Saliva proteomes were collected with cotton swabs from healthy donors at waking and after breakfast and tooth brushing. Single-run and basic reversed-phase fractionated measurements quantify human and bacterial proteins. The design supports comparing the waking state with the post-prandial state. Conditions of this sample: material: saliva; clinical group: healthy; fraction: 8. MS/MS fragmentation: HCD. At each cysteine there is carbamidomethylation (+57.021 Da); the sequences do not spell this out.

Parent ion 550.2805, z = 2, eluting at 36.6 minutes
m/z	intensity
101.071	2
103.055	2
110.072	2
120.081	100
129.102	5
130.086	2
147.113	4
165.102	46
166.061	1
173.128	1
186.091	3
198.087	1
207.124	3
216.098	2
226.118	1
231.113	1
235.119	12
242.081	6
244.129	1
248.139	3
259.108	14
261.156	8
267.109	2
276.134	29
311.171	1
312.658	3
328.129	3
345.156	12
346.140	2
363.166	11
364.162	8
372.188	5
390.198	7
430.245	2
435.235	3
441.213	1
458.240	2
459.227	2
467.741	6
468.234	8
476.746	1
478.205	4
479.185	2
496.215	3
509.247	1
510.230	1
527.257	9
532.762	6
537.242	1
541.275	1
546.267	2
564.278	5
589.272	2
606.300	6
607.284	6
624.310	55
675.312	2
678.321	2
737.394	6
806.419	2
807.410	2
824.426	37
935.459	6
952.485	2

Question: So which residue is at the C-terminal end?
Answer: K, that is, lysine.

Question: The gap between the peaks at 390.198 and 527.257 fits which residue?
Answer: The gap comes to 137.059. The residue that fits is histidine (H), residue mass 137.059.

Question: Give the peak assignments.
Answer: immonium Q = 101.071; immonium H = 110.072; immonium F = 120.081; y1-H2O = 129.102; y1-NH3 = 130.086; y1 = 147.113; int QS-H2O = 198.087; int PH-CO = 207.124; int QS = 216.098; int PH = 235.119; y2-NH3 = 244.129; a2 = 248.139; b2-NH3 = 259.108; y2 = 261.156; int HE = 267.109; b2 = 276.134; y5++ = 312.658; b3-H2O = 345.156; b3-NH3 = 346.140; b3 = 363.166; int PHE = 364.162; y3-H2O = 372.188; y3 = 390.198; int SLPH = 435.235; b4-H2O = 458.240; b4-NH3 = 459.227; y8-H2O++ = 467.741; y8-NH3++ = 468.234; y8++ = 476.746; int PHEN = 478.205; y4-H2O = 509.247; y4-NH3 = 510.230; y4 = 527.257; precursor-H2O++ = 541.275; y5-H2O = 606.300; y5-NH3 = 607.284; y5 = 624.310; y6 = 737.394; y7-H2O = 806.419; y7 = 824.426; y8-NH3 = 935.459; y8 = 952.485

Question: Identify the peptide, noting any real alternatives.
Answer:
1) FQSLPHENK (almost certain, 99%)

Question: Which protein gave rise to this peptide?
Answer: Cystatin-B (CSTB, P04080), residues 70 to 78.

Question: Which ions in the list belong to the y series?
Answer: y1, y2, y3, y4, y5, y6, y7 and y8.

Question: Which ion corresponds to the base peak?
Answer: m/z 120.081 corresponds to immonium F, i.e. the immonium ion of phenylalanine.

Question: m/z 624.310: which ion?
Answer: The ion at m/z 624.310 is y5, corresponding to the last 5 residues (PHENK), charge 1+.